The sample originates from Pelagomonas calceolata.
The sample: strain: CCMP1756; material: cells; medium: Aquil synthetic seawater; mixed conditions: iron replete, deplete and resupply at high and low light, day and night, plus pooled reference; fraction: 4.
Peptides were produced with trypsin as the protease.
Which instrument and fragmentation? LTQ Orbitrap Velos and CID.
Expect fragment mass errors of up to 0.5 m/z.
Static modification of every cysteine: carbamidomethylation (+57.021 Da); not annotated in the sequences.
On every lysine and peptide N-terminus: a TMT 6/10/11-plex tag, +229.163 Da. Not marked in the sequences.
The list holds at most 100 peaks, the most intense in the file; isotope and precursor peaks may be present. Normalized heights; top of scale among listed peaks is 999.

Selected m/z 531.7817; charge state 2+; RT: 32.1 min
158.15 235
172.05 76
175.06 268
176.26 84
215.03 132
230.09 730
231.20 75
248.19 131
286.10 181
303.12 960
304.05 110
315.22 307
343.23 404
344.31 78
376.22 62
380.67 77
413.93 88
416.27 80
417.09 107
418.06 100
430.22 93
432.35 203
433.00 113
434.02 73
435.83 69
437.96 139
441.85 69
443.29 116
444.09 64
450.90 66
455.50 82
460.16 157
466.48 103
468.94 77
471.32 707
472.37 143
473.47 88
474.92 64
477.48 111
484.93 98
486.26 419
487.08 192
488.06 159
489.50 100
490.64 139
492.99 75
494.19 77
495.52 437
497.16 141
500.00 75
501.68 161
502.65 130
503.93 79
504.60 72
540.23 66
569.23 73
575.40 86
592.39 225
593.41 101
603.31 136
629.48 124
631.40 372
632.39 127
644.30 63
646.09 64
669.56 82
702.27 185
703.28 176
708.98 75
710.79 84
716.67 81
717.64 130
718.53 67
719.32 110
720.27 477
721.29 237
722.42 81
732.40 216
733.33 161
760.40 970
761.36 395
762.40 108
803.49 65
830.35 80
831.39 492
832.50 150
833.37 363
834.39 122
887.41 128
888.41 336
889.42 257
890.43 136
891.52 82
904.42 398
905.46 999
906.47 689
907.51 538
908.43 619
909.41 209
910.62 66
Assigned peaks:
175.06,y1
303.12,y3
720.27,y6
343.23,b1
471.32,b2
631.40,b3
760.40,b4
831.39,b5
888.41,b6
286.10,y3-NH3
702.27,y6-H2O
315.22,a1
443.29,a2
603.31,a3
803.49,a5
472.37,b2 13C
632.39,b3 13C
721.29,y6 13C
761.36,b4 13C
832.50,b5 13C
Assignment: LQCEAGR [firm]
Molecular formula: C40[13C]4H76N13[15N]O14S
Calculated mass: 1061.5491 Da
Matched intensity: 35%
Backbone bonds with an ion: 6 of 6
Taxon: Pelagomonas calceolata
Residues whose order the peaks leave open: none